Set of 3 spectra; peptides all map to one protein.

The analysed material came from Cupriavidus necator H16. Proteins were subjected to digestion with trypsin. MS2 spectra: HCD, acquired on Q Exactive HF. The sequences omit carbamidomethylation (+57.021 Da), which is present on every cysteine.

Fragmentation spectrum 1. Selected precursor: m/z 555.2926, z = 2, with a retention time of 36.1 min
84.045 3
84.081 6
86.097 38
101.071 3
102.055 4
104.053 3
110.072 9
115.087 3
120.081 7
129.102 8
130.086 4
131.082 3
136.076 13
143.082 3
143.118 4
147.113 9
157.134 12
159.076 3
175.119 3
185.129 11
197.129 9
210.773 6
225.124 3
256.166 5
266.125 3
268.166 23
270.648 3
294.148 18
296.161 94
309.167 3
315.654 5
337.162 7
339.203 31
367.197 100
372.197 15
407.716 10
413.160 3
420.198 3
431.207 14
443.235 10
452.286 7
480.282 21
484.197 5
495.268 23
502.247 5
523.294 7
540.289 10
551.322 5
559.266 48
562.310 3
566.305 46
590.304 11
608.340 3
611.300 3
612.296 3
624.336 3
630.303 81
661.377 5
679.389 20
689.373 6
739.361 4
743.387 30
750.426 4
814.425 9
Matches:
#1 [Gln->pyro-Glu]-QLAALAGAHM[Oxidation]K	0.99
Peak assignments: b4 (367.20) | b3 (296.16) | y6 (630.30) | y5 (559.27) | y6-CH4SO (566.31) | L/I immonium (86.10) | a4 (339.20) | y7 (743.39) | y5-CH4SO (495.27) | a3 (268.17) | b5 (480.28) | y7-CH4SO (679.39) | y2 (294.15) | y7^2 (372.20) | y3 (431.21) | int. LA-CO (157.13) | int. LA (185.13) | y8^2 (407.72) | y9^2 (443.24) | H immonium (110.07) | y8 (814.43) | y1 (147.11) | a2 (197.13) | y1-H2O (129.10) | a5 (452.29) | precursor-CH4SO^2 (523.29) | int. AGAH (337.16) | K-NH3 immonium (84.08) | y6^2 (315.65) | int. LAA (256.17) | y4 (502.25) | b6 (551.32) | y8-CH4SO (750.43) | y1-NH3 (130.09) | int. GAHM[Oxidation] (413.16) | int. AA (143.08) | b7 (608.34) | a1 (84.05) | int. GAH (266.13) | int. AA-CO (115.09) | b2 (225.12) | M immonium (104.05) | Q immonium (101.07)

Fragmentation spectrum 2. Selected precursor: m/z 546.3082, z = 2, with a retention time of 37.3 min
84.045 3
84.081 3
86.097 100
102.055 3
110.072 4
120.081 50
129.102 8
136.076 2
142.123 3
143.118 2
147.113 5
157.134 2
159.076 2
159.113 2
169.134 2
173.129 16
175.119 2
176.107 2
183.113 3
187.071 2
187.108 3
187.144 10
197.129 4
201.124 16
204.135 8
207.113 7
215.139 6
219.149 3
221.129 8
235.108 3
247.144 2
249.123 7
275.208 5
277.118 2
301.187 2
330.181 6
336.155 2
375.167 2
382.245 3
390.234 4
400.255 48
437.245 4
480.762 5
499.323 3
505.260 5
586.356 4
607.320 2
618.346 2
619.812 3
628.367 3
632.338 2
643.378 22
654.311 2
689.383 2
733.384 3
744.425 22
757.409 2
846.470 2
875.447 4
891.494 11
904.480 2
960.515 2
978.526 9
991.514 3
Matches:
#1 ISFTGSVPVGK	0.99
Peak assignments: L/I immonium (86.10) | F immonium (120.08) | y4 (400.26) | y7 (643.38) | y8 (744.43) | b2 (201.12) | a2 (173.13) | y9 (891.49) | y10 (978.53) | y2 (204.14) | y1-H2O (129.10) | int. FT-CO (221.13) | int. FT (249.12) | int. SF-CO (207.11) | b3-H2O (330.18) | y10-H2O^2 (480.76) | y1 (147.11) | y9-H2O^2 (437.25) | int. VP (197.13) | y6 (586.36) | int. SF (235.11) | K-NH3 immonium (84.08) | y4-H2O (382.25) | y2-NH3 (187.11) | b2-H2O (183.11) | y5 (499.32) | int. VP-CO (169.13) | int. TG (159.08) | y10-H2O (960.52) | int. SFT (336.16)

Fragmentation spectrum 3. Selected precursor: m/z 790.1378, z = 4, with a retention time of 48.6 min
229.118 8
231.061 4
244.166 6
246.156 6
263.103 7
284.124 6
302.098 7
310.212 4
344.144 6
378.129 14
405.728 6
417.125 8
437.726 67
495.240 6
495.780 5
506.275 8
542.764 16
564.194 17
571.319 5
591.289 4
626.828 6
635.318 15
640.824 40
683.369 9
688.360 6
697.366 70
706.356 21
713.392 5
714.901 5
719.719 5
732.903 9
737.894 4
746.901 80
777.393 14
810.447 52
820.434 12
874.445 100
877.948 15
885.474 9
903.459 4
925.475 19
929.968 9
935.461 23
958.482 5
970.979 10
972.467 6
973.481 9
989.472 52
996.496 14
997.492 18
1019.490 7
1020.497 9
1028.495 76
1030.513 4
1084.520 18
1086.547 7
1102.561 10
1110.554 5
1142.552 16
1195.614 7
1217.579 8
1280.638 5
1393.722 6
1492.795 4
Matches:
#1 RVTM[Oxidation]ELGGHSPVLVFDDADIDPAAEM[Oxidation]LAR	0.99
Peak assignments: y8 (874.45) | b14^2 (746.90) | b19^2 (1028.50) | b13^2 (697.37) | y8^2 (437.73) | y8-CH4SO (810.45) | y9 (989.47) | b12^2 (640.82) | b17^2 (935.46) | y6 (706.36) | y9-CH4SO (925.48) | b9 (997.49) | b10 (1084.52) | b21^2 (1142.55) | b10^2 (542.76) | y5 (635.32) | b16^2 (877.95) | int. FDD (378.13) | y7 (777.39) | b15^2 (820.43) | y10 (1102.56) | b18^2 (970.98) | int. DI (229.12) | int. DDAD (417.13) | y11 (1217.58) | y4 (506.28) | b19-H2O^2 (1019.49) | int. DDA (302.10) | int. FD (263.10) | int. DID (344.14) | y8-CH4SO^2 (405.73) | b13-H2O^2 (688.36) | int. DPA (284.12) | b13 (1393.72) | y2 (246.16) | y9^2 (495.24) | b12 (1280.64) | y7-CH4SO (713.39) | y5-CH4SO (571.32) | int. PVL (310.21) | b11^2 (591.29) | int. DD (231.06) | b14-H2O^2 (737.89) | b14 (1492.80)

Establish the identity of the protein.
NAD-dependent succinate-semialdehyde dehydrogenase (gabD4, Q0JZI5).

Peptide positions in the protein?
ISFTGSVPVGK (223-233), QLAALAGAHMK (234-244), RVTMELGGHSPVLVFDDADIDPAAEMLAR (245-273).

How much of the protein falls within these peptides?
11%, that is 51 of 475 residues.